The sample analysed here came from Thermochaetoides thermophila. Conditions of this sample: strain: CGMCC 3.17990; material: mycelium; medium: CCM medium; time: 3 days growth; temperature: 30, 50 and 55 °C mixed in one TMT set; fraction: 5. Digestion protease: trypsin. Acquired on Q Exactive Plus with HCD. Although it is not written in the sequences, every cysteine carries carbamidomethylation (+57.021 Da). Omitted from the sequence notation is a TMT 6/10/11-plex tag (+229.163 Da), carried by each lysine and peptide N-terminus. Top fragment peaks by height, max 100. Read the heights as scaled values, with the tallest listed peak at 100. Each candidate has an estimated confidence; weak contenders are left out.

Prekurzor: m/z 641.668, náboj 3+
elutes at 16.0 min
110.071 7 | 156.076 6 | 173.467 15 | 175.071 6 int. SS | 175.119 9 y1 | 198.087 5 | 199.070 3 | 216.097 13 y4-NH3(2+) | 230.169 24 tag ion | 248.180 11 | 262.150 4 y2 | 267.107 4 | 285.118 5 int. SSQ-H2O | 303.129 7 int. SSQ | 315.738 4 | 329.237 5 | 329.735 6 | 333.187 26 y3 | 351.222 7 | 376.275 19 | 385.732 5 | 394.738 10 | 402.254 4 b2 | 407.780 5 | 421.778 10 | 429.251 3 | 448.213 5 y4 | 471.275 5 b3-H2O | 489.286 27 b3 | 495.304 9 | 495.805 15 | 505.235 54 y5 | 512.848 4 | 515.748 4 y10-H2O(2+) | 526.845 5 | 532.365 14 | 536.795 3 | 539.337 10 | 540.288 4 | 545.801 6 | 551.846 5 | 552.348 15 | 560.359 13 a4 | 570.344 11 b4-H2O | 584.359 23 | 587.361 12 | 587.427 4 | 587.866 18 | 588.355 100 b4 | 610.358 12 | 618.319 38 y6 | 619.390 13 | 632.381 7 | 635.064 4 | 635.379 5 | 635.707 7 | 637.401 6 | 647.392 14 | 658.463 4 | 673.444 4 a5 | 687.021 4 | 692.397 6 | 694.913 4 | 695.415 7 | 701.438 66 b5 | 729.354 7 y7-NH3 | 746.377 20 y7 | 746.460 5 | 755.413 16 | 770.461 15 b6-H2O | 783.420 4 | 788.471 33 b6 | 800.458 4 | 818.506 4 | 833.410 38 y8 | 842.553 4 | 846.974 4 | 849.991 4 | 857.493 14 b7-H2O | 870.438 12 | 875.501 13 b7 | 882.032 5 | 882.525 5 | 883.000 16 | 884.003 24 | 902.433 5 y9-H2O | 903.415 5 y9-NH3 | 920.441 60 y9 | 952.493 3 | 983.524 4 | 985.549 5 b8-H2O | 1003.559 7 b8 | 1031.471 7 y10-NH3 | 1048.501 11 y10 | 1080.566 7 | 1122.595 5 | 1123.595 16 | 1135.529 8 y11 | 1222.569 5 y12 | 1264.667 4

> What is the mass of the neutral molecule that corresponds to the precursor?
Multiplying (m/z − 1.00728) by 3 gives a neutral mass of 1921.982 Da.

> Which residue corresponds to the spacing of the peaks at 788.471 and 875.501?
Taking the difference yields 87.030, in agreement with serine (S), residue mass 87.032.

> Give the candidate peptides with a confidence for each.
TASVLSSQSSQLGDASR
Conf.: 0.99
Likely co-fragmented peptide: KAPSPLDSEYK [z=3] - 376.275 y1; 539.337 y2; 658.463 b2; 755.413 y4; 842.553 b4; 870.438 y5; 983.524 y6; 1264.667 y9